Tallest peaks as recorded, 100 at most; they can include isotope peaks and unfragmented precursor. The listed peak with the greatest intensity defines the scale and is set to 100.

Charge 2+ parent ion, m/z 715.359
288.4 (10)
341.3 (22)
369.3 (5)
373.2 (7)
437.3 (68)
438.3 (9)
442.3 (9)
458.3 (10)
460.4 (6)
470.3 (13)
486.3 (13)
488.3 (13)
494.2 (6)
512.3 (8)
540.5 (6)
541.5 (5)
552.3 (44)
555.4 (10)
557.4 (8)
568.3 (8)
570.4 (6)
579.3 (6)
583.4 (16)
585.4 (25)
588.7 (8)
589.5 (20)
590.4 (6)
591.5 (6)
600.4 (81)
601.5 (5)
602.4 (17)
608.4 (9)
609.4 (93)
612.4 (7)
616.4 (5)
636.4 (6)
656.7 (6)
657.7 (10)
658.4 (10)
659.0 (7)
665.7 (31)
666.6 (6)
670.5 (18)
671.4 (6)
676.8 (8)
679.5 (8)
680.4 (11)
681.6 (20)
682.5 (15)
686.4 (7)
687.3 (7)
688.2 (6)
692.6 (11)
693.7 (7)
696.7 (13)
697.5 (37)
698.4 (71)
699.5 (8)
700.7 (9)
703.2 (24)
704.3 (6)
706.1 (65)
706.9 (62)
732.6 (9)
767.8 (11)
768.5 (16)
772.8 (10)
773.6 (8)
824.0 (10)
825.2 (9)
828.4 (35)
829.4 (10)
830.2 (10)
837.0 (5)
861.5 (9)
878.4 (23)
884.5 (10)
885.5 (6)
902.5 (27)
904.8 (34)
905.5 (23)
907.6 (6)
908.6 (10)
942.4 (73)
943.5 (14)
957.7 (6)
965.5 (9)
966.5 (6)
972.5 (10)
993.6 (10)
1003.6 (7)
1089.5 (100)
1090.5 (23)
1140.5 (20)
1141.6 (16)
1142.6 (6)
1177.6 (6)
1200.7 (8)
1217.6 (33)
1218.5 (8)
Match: VLQFNIYDFDR
ID confidence: 99%
Mods: none | Matched intensity: 48% | Bonds covered: 8 of 10 | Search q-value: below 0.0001 | Observed mass: 1428.703 Da | Order taken from the database: I6-Y7, D10-R11
Assignments:
341.3: b3
437.3: y3
438.3: y3 M+1
460.4: a4
470.3: b4-H2O
488.3: b4
552.3: y4
585.4: b5-NH3
602.4: b5
609.4: y9++
665.7: y10++
697.5: b6-H2O
706.1: precursor-H2O++
828.4: y6
829.4: y6 M+1
861.5: b7-NH3
878.4: b7
942.4: y7
943.5: y7 M+1
993.6: b8
1089.5: y8
1090.5: y8 M+1
1140.5: b9
1141.6: b9 M+1
1217.6: y9
1218.5: y9 M+1

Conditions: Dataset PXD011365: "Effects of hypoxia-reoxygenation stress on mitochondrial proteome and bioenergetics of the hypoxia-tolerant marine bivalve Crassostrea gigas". The sample is from Magallana gigas. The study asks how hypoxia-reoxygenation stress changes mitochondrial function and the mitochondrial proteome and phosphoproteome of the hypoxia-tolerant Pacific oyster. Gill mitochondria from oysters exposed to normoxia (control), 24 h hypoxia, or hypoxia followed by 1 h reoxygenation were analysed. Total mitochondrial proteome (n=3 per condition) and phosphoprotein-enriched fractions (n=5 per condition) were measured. Recorded for this sample: material: gill mitochondria; extract: phosphoprotein-enriched mitochondrial proteins. For digestion, trypsin was used. Fragment tolerance: 0.5 m/z.